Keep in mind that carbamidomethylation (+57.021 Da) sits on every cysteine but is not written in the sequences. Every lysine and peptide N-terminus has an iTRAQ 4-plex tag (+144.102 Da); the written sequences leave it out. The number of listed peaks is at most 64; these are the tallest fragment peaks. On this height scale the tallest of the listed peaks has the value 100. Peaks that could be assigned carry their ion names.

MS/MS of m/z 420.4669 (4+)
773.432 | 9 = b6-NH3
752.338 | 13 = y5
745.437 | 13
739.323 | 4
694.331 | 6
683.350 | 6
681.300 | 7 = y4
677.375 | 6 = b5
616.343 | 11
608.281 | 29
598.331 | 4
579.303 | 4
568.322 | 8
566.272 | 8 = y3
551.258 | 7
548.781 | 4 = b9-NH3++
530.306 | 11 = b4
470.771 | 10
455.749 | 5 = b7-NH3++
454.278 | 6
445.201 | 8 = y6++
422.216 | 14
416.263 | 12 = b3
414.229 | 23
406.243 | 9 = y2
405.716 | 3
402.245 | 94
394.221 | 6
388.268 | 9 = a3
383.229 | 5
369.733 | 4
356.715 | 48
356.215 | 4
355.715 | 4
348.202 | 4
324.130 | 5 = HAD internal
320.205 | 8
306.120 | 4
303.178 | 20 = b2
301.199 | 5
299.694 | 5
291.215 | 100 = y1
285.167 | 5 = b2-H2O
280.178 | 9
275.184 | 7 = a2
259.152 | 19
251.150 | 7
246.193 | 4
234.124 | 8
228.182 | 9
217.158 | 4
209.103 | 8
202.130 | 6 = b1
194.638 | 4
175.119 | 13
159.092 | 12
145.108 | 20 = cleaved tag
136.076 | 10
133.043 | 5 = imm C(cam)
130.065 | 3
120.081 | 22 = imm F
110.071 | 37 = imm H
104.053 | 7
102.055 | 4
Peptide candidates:
1. GTINFLHADCDK (0.99)
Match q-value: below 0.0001 | From protein: Endoplasmic reticulum resident protein 44 (Erp44, Q9D1Q6) | Protein's organism: Mus musculus | Precursor neutral mass: 1677.838 Da | Order taken from the database: none

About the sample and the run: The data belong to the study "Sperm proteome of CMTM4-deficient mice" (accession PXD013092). The sample is from Mus musculus. Sample details: material: sperm; itraq mix: Cmtm4 knockout and wild type. Digestion: trypsin. Data were collected on Q Exactive.